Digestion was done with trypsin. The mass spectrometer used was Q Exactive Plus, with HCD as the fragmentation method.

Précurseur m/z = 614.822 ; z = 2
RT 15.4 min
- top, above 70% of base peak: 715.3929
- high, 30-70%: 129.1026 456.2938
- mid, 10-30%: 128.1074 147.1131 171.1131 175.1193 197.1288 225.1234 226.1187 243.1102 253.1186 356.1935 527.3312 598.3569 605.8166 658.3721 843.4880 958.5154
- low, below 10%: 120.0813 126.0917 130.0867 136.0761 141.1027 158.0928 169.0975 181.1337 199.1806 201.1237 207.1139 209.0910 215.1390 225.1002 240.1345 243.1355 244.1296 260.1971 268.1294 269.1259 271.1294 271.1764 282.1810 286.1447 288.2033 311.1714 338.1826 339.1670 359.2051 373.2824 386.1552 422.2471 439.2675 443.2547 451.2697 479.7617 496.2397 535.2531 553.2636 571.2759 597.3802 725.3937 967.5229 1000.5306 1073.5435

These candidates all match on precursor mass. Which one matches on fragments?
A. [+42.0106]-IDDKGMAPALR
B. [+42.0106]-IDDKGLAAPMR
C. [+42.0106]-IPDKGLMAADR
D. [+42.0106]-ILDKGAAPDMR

(A)
b and y ions matched: 14 for A, 12 for B, 2 for C and 2 for D.

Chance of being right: 90%
Peak identities: [(128.1074, "a1"), (141.1027, "internal-AP-CO"), (158.0928, "y1-NH3"), (169.0975, "internal-AP"), (175.1193, "y1"), (240.1345, "internal-APA"), (243.1355, "a2"), (244.1296, "internal-DK"), (253.1186, "b2-H2O"), (271.1294, "b2"), (271.1764, "y2-NH3"), (282.1810, "internal-PAL"), (288.2033, "y2"), (386.1552, "b3"), (422.2471, "y8^2"), (439.2675, "y4-NH3"), (456.2938, "y4"), (479.7617, "y9^2"), (496.2397, "b4-H2O"), (527.3312, "y5"), (553.2636, "b5-H2O"), (571.2759, "b5"), (605.8166, "parent-H2O^2"), (658.3721, "y6"), (715.3929, "y7"), (843.4880, "y8"), (958.5154, "y9"), (1073.5435, "y10")]